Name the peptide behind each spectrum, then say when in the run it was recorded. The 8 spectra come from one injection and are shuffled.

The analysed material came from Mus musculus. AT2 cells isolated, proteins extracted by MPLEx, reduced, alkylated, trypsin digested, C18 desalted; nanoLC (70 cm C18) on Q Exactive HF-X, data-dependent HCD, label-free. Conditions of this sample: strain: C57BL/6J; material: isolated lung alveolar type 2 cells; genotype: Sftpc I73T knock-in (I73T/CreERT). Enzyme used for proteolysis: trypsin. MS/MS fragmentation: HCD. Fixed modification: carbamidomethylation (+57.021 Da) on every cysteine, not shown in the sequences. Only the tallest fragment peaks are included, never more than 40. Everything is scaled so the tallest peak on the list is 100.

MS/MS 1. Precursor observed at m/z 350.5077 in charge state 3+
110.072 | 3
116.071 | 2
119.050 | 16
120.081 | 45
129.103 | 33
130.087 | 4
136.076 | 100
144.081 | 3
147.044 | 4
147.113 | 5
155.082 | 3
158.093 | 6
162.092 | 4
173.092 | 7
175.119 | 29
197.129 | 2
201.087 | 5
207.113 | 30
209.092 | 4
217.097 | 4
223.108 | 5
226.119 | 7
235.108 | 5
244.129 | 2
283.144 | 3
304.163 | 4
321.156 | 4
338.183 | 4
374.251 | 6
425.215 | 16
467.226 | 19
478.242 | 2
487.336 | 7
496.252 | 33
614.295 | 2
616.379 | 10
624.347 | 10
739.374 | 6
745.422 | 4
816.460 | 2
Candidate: YFDKASYR
ID confidence: 99%
Marked peaks:
- immonium Y, 136.076
- immonium F, 120.081
- y4, 496.252
- y1, 175.119
- y3, 425.215
- y5, 624.347
- y6, 739.374
- y1-NH3, 158.093
- y2-NH3, 321.156
- y5-NH3^2, 304.163
- y2, 338.183
- a2, 283.144
- y4-H2O, 478.242
- int(DK), 244.129
tR = 19.7 min

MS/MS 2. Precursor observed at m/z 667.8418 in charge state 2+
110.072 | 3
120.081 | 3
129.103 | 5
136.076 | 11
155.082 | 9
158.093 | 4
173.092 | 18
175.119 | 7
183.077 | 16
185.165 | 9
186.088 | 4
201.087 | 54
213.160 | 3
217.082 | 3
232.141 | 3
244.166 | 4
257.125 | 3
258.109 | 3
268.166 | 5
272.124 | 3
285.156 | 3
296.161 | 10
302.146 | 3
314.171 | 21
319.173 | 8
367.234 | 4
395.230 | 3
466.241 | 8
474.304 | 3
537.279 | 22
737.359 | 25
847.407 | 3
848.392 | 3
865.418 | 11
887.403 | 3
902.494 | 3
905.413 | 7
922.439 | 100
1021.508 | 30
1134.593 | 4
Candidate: EALVGQAEAFSGR
ID confidence: 99%
Marked peaks:
- y9, 922.439
- b2, 201.087
- y10, 1021.508
- y7, 737.359
- y5, 537.279
- b3, 314.171
- a2, 173.092
- b2-H2O, 183.077
- y8, 865.418
- b3-H2O, 296.161
- int(LV-CO), 185.165
- y4, 466.241
- y3, 319.173
- y9-NH3, 905.413
- y1, 175.119
- y11, 1134.593
- y1-NH3, 158.093
- int(GQ), 186.088
- y8-NH3, 848.392
- y2, 232.141
- y3-NH3, 302.146
- immonium F, 120.081
- int(LV), 213.160
- int(VGQ), 285.156
- b4-H2O, 395.230
- int(AEA), 272.124
- y8-H2O, 847.407
- int(GQA), 257.125
tR = 64.6 min

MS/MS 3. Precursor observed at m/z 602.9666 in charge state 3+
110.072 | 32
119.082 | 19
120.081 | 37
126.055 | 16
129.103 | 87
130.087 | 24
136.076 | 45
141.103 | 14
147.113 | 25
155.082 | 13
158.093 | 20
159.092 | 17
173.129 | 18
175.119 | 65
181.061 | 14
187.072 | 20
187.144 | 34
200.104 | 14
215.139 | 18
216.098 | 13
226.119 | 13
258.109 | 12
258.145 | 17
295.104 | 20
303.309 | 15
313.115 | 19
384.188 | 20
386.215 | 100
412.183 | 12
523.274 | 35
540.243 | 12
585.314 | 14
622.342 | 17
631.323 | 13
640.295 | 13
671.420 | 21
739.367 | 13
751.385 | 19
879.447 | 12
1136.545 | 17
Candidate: QSNVELGEAQEVHPGGR
ID confidence: 99%
Marked peaks:
- y4, 386.215
- y1, 175.119
- y5, 523.274
- immonium H, 110.072
- int(GE), 187.072
- y1-NH3, 158.093
- b3-NH3, 313.115
- y7, 751.385
- y6, 622.342
- y11, 1136.545
- int(AQ), 200.104
- int(PG), 155.082
- b2, 216.098
- y14^2, 739.367
- int(QE), 258.109
- y8, 879.447
- b4-NH3, 412.183
- b5-H2O, 540.243
tR = 36.2 min

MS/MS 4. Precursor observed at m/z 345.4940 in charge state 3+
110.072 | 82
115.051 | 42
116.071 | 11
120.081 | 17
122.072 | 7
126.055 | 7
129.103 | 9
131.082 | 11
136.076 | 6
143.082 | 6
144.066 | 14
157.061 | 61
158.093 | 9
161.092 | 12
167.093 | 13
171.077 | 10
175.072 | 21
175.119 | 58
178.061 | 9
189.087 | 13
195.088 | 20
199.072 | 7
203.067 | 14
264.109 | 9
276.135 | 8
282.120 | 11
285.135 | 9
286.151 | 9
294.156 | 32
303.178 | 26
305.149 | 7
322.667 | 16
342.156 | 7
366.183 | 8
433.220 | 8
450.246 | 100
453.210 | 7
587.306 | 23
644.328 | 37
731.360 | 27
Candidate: SDTSGHFQR
ID confidence: 99%
Marked peaks:
- y3, 450.246
- immonium H, 110.072
- y1, 175.119
- y5, 644.328
- y4^2, 294.156
- y6, 731.360
- y2, 303.178
- y4, 587.306
- a2, 175.072
- int(GH), 195.088
- immonium F, 120.081
- y5^2, 322.667
- b2, 203.067
- int(GH-CO), 167.093
- int(TS), 189.087
- int(TS-CO), 161.092
- int(SGH), 282.120
- int(TS-H2O), 171.077
- y2-NH3, 286.151
- int(HF), 285.135
- int(SGH-H2O), 264.109
- y1-NH3, 158.093
- y6^2, 366.183
- int(FQ), 276.135
- y3-NH3, 433.220
- int(GHF), 342.156
tR = 9.1 min

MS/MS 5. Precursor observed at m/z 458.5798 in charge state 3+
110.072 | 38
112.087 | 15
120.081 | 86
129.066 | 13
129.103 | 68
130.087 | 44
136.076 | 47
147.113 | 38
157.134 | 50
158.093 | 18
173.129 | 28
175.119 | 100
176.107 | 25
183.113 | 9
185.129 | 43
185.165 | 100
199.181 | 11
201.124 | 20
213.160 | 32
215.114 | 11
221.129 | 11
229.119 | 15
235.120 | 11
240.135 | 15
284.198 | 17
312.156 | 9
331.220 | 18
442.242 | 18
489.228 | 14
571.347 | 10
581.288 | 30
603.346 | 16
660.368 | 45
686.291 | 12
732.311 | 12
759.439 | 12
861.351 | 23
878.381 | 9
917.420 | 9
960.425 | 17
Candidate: VLALVEECERR
ID confidence: 99%
Marked peaks:
- y1, 175.119
- a2, 185.165
- b2, 213.160
- y9^2, 581.288
- y6-NH3, 861.351
- y2, 331.220
- y1-NH3, 158.093
- y7-NH3, 960.425
- b3, 284.198
- immonium R-NH3, 112.087
- y7^2, 489.228
- y5-NH3, 732.311
- y6, 878.381
tR = 51.7 min

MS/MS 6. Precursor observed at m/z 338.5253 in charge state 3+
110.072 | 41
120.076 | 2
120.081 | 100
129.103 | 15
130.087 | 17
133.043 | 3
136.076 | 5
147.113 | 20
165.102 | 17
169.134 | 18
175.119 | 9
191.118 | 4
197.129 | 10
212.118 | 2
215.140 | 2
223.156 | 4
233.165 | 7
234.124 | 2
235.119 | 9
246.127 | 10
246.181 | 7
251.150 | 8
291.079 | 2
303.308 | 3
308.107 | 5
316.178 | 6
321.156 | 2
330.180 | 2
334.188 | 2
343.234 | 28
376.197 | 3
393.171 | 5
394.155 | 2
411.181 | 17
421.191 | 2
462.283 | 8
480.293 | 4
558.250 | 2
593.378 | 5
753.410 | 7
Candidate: LFCLHPVK
ID confidence: 99%
Marked peaks:
- immonium F, 120.081
- immonium H, 110.072
- y3, 343.234
- y1, 147.113
- int(PV-CO), 169.134
- y1-NH3, 130.087
- int(CLH), 411.181
- y1-H2O, 129.103
- int(PV), 197.129
- int(HP), 235.119
- int(LH), 251.150
- y4-H2O, 462.283
- y6, 753.410
- y2, 246.181
- a2, 233.165
- int(FC), 308.107
- y5, 593.378
- y4, 480.293
- int(LH-CO), 223.156
- immonium C(cam), 133.043
- int(HPV), 334.188
- b3, 421.191
- int(FCLH), 558.250
tR = 56.1 min

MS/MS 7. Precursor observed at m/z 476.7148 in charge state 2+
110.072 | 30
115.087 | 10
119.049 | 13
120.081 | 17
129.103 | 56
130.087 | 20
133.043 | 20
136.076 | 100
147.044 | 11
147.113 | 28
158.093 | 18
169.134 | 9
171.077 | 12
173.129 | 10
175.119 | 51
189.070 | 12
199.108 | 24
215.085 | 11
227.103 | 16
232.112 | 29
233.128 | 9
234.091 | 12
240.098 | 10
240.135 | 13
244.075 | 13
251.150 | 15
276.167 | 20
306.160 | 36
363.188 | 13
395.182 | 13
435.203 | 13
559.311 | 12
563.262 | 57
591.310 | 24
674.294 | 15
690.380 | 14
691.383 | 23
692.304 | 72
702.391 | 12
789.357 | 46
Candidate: YPEQEMR
ID confidence: 99%
Marked peaks:
- immonium Y, 136.076
- y5, 692.304
- y4, 563.262
- y1, 175.119
- y6, 789.357
- y2, 306.160
- int(PE-CO), 199.108
- y1-NH3, 158.093
- int(PE), 227.103
- y5-H2O, 674.294
- y6^2, 395.182
- y3, 435.203
- a2, 233.128
tR = 16.9 min

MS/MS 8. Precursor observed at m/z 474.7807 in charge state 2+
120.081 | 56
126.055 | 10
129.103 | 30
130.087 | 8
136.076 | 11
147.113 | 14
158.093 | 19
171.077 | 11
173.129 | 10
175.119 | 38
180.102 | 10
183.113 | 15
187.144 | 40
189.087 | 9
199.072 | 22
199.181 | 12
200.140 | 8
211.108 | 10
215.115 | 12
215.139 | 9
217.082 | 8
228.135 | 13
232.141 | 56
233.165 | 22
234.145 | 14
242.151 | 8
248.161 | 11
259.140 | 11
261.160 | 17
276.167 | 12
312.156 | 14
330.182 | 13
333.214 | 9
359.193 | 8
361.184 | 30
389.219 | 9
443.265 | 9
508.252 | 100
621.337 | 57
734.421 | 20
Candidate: LNFIQVSK
ID confidence: 98%
Marked peaks:
- immonium F, 120.081
- y1-H2O, 129.103
- y1, 147.113
- y2, 234.145
- b2, 228.135
- b2-NH3, 211.108
- y3, 333.214
- y4-H2O, 443.265
- y1-NH3, 130.087
- a2, 200.140
Looks chimeric with: ESLLFEGR [z=2] - y1 175.119, b2 217.082, y2 232.141, y3 361.184, y4 508.252, y5 621.337, y6 734.421
tR = 68.3 min